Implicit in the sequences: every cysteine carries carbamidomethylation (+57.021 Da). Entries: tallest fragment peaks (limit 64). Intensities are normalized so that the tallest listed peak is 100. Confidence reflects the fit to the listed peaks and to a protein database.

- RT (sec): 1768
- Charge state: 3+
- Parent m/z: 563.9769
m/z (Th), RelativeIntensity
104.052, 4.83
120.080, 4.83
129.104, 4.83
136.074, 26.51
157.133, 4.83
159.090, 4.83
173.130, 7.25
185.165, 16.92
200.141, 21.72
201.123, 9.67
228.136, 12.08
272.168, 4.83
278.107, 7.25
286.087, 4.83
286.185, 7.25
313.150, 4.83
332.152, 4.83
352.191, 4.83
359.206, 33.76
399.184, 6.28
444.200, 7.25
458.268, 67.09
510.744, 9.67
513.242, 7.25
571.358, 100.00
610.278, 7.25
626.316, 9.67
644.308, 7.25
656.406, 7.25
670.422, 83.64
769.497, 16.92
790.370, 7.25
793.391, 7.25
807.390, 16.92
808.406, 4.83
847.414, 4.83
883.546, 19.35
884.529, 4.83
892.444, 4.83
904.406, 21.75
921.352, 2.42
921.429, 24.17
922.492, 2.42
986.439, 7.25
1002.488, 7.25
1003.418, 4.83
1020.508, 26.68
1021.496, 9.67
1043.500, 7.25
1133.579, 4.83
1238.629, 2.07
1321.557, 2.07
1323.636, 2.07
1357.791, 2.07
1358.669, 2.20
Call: NLDTSLYNVVLVSPR
Confidence: 0.50
Other contenders: NLDTSLYNVVIVSPR - 0.50
The sequence fits with Ile and with Leu.
Neutral mass: 1688.909 Da
Peak identities, assuming the first: 136.074 -> Imm-Y; 173.130 -> internal SL-CO; 200.141 -> a2; 201.123 -> internal SL; 228.136 -> b2; 272.168 -> y2; 286.185 -> y5(2+); 359.206 -> y3; 444.200 -> b4; 458.268 -> y4; 571.358 -> y5; 626.316 -> b6-H2O; 670.422 -> y6; 769.497 -> y7; 790.370 -> b7-NH3; 807.390 -> b7; 883.546 -> y8; 904.406 -> b8-NH3; 921.429 -> b8; 1002.488 -> b9-H2O; 1020.508 -> b9

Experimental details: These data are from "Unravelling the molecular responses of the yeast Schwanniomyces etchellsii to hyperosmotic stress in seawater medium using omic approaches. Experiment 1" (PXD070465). Digestion of the proteins employed trypsin. What were the spectra measured on? TripleTOF 6600+.